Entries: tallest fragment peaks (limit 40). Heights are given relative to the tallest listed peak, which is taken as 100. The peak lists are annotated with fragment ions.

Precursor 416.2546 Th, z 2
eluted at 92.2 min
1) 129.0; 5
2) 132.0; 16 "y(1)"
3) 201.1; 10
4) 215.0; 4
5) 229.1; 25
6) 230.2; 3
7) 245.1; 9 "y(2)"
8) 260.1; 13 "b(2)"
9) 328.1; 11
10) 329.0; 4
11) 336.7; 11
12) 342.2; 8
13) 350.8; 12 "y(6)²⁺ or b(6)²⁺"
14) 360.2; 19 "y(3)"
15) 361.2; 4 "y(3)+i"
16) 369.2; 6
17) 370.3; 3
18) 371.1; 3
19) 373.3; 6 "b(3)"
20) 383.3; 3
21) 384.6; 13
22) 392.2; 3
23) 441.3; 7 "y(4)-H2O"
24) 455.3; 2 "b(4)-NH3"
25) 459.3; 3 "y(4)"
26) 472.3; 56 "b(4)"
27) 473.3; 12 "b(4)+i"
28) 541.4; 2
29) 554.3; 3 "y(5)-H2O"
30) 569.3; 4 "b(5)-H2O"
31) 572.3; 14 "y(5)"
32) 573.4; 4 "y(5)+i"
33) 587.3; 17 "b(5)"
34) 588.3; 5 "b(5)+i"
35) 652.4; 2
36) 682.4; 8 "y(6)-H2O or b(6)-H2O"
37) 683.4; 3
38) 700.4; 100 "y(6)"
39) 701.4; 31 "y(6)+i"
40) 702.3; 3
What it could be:
1) MKIVDLI, 0.60
2) KMIVDLI, 0.35
The order of two neighbouring residues is in doubt.
Observed mass: 830.495 Da

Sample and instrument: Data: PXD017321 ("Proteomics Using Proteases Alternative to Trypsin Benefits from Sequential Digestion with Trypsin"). Origin (species): Schizosaccharomyces pombe OY26. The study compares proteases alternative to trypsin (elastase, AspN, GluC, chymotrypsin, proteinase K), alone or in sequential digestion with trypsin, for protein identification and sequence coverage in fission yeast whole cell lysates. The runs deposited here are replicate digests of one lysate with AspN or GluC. Conditions of this sample: strain: oy26; material: whole cell lysate; extract: in-gel digest with AspN. Enzyme: Asp-N. The instrument in this experiment was LTQ Orbitrap Elite; ions were fragmented by CID. Fragment masses are of low resolution, good to about 0.5 m/z.